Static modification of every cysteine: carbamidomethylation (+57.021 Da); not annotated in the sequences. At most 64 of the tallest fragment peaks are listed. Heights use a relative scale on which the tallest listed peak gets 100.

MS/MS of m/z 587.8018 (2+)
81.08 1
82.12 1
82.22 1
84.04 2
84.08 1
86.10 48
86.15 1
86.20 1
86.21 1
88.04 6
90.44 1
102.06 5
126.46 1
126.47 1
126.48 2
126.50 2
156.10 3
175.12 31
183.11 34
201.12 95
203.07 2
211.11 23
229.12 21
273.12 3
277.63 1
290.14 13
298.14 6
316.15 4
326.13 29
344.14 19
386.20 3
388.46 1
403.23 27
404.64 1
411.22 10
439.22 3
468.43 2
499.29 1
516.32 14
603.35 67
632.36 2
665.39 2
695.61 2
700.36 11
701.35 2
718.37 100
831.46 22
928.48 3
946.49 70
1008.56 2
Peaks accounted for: 84.04 = imm(E-H2O); 86.10 = imm(L/I); 88.04 = imm(D); 102.06 = a1; 175.12 = y1; 201.12 = a2; 203.07 = DS internal; 211.11 = b2-H2O; 229.12 = b2; 273.12 = y2-NH3; 290.14 = y2; 316.15 = a3; 326.13 = b3-H2O; 344.14 = b3; 386.20 = y3-NH3; 403.23 = y3; 439.22 = b4-H2O; 499.29 = y4-NH3; 516.32 = y4; 603.35 = y5; 700.36 = y6-H2O; 701.35 = y6-NH3; 718.37 = y6; 831.46 = y7; 928.48 = y8-H2O; 946.49 = y8
Top candidate: EVDLDSIIDR
Assignment confidence: 0.99
Formula: C49H83N13O20; Theoretical neutral mass: 1173.5877 Da; Precursor mass error: +1.1 ppm; Explained intensity: 88%; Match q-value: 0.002; Protein: Serine/threonine-protein phosphatase (SMACR_00134, A0A8S8ZSG0); Position in protein: 6-15; Protein's organism: Sordaria macrospora; Observed mass: 1173.589 Da; Termini: one end was not made by the enzyme; Residues whose order the peaks leave open: E1-V2

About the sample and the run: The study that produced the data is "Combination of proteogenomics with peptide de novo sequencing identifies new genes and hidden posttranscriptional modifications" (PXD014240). The sample originates from Sordaria macrospora. Recorded for this sample: strain: R19027 (wild type); genotype: wild type; genome: PRJNA391581; material: mycelium; time: 7 days; medium: BMM liquid medium; method: trypsin digestion, pH 8. Protease used: trypsin.